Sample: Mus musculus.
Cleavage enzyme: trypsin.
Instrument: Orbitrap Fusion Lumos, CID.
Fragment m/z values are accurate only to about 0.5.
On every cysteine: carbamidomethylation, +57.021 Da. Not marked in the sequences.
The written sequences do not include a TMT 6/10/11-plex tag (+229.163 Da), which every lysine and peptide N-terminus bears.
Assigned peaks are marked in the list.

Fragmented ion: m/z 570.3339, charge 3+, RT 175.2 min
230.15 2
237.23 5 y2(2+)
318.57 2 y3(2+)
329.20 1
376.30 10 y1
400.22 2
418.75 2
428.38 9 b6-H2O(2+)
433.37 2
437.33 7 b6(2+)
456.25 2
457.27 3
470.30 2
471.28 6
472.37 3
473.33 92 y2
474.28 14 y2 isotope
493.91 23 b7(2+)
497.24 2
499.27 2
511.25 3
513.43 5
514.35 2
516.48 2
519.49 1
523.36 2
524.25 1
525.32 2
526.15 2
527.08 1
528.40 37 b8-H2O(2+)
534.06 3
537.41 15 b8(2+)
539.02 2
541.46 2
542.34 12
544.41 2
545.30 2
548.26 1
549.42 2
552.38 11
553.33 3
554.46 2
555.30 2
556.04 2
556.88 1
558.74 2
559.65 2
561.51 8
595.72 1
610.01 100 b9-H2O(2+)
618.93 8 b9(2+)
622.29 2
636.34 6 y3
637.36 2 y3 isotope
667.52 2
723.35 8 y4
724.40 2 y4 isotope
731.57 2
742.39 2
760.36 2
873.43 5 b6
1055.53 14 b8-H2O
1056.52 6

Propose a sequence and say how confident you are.
SNLESILSYPK
Posterior probability: 0.99

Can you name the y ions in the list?
y1, y2, y3 and y4.